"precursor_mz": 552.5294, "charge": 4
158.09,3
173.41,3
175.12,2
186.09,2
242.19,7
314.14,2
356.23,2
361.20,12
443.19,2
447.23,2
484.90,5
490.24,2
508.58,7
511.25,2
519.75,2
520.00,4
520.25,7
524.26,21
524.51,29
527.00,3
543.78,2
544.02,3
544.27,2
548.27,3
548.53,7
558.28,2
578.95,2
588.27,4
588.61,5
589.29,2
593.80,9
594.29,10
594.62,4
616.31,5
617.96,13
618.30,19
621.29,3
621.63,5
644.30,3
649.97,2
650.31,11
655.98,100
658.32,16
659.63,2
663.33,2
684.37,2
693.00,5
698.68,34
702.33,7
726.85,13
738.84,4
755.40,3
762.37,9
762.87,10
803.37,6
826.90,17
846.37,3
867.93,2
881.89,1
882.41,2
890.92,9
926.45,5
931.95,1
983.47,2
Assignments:
  175.12 y1 +R
  361.20 y2 +W
  490.24 y3 +E
  846.37 y7
  558.28 y9++ +IR
  593.80 y10++ +A
  658.32 y11++ +E
  726.85 y12++ +H
  484.90 y12+++
  762.37 y13++ +A
  508.58 y13+++
  826.90 y14++ +E
  890.92 y15++ +Q
  926.45 y16++ +A
  617.96 y16+++
  983.47 y17++ +N
  655.98 y17+++
  698.68 y18+++ +K
  524.26 y18++++
  242.19 b2 +IK
  356.23 b3 +N
  684.37 b6 +AQE
  755.40 b7 +A
  511.25 b9++ +HE
  616.31 b17+++
  158.09 y1-NH3
  882.41 y15-NH3++
  548.27 precursor-NH3++++
  186.09 int. NA
  314.14 int. NAQ
  443.19 int. NAQE
  524.51 y18++++ 13C
  548.53 precursor-NH3++++ 13C
  618.30 y16+++ 13C
  762.87 y13++ 13C
Top hit: IKNAQEAHEAIRPSGDEWR
Estimated confidence: 0.99
Molecular formula: C94H147N31O31
Precursor error: +0.3 ppm
Explained intensity: 78%
Cleavages seen: 14 of 18
From protein: DNA topoisomerase 1 (topA, A0A0D8FUM1)
Position in protein: 365-383
Species: Ferrimicrobium acidiphilum
Observed mass: 2206.088 Da
Stretches of unproven order: I11-R12, P13-D16

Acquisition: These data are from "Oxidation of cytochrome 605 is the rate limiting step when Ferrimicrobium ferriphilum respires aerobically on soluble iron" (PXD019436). The material is from Ferrimicrobium acidiphilum DSM 19497. Conditions of this sample: strain: DSM 19497; material: cells. Protease for the digest: trypsin. These are HCD spectra acquired on Orbitrap Fusion.